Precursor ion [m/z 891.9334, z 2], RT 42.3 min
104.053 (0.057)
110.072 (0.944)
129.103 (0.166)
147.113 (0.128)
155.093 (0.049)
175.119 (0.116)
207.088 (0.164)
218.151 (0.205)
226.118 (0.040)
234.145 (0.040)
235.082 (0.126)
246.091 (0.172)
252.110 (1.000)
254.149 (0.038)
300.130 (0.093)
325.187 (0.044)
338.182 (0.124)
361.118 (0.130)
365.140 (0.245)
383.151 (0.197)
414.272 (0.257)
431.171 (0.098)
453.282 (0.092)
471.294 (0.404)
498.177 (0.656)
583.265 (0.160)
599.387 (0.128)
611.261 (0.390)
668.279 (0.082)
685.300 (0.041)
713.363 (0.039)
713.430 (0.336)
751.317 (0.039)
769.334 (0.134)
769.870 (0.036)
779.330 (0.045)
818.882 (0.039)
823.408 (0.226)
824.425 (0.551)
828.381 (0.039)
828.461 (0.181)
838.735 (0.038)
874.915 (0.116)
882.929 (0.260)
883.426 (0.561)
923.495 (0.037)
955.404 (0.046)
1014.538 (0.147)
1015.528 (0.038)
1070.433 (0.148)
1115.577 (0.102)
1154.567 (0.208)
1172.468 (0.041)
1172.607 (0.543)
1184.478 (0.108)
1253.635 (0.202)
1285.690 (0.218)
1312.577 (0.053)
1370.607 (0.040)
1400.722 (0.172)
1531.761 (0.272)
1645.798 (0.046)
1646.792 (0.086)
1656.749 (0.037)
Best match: HNMDIGTWDNKGPVAK (0.99)
Intensity explained: 80% | Backbone bonds with an ion: 14 of 15 | From protein: YTH domain-containing family protein 2 (YTHDF2, Q9Y5A9) | Taxon: Homo sapiens | Order taken from the database: P13-V14
Peak labels:
104.053  imm(M)
110.072  imm(H)
129.103  y1-H2O
147.113  y1
218.151  y2
235.082  b2-NH3
246.091  int NM
252.110  b2
254.149  int GPV
325.187  int GPVA
361.118  int NMD
365.140  b3-H2O
383.151  b3
414.272  y4
471.294  y5
498.177  b4
583.265  a5
599.387  y6
611.261  b5
668.279  b6
685.300  b12++
713.430  y7
751.317  b7-H2O
769.334  b7
818.882  b15++
823.408  y15++
828.461  y8
882.929  precursor-H2O++
883.426  precursor-NH3++
955.404  b8
1014.538  y9
1070.433  b9
1115.577  y10
1172.607  y11
1184.478  b10
1285.690  y12
1312.577  b11
1400.722  y13
1531.761  y14
1645.798  y15
1646.792  y15 isotope

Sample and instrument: The origin of the sample is Homo sapiens. The sample: material: kidney tissue; method: LC-MS/MS, Q Exactive HF. Digestion enzyme: trypsin. The method of fragmentation was HCD.